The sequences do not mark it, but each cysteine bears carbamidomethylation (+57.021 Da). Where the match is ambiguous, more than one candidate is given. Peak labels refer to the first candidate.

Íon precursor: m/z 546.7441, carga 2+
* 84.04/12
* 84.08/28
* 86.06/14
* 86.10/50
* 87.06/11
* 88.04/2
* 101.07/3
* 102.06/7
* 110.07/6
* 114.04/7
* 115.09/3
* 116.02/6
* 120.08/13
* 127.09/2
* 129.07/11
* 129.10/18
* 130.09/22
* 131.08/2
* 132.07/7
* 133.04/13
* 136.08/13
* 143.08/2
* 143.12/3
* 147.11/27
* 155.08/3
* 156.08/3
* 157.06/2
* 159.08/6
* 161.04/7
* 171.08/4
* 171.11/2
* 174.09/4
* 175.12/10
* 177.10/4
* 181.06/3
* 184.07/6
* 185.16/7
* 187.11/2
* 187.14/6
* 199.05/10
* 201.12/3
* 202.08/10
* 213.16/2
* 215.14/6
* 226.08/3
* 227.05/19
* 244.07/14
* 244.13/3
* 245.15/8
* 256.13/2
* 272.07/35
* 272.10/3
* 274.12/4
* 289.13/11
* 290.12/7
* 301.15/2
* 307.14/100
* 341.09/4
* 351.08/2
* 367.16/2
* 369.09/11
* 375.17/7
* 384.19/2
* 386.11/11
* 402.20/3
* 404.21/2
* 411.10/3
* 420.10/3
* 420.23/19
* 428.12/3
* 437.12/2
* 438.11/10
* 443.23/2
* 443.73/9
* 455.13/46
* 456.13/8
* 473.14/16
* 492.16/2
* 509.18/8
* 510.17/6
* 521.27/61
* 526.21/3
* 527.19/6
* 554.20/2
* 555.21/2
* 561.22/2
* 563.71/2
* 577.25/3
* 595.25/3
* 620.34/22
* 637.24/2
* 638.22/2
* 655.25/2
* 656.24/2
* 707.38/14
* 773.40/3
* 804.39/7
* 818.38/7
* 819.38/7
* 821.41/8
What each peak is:
147.11	y1 +K
307.14	y2 +C
420.23	y3 +I
521.27	y4 +T
620.34	y5 +V
707.38	y6 +S
821.41	y7 +N
272.07	b2 +[Ammonia-loss]-CQ
386.11	b3 +N
473.14	b4 +S
129.10	y1-H2O
130.09	y1-NH3
289.13	y2-H2O
290.12	y2-NH3
804.39	y7-NH3
402.20	y7-H2O++
369.09	b3-NH3
455.13	b4-H2O
554.20	b5-H2O
655.25	b6-H2O
116.02	a1
244.07	a2
174.09	int. NS-CO
184.07	int. NS-H2O
187.11	int. SV
187.14	int. TI-CO
201.12	int. VT
202.08	int. NS
215.14	int. TI
274.12	int. IC
301.15	int. NSV
375.17	int. TIC
84.04	immonium Q-NH3
84.08	immonium K-NH3
86.10	immonium L/I
87.06	immonium N
101.07	immonium Q
133.04	immonium C(cam)
456.13	b4-H2O 13C
Peptide candidates:
1. [Ammonia-loss]-CQNSVTICK (confident)
Monoisotopic mass: 1091.4740 Da | Precursor error: -0.3 ppm | Matched intensity: 68% | Cleavages seen: 7 of 8 | Observed mass: 1091.474 Da

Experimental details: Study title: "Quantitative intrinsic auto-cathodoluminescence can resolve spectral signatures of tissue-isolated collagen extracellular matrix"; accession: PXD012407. Spectra were acquired on Q Exactive.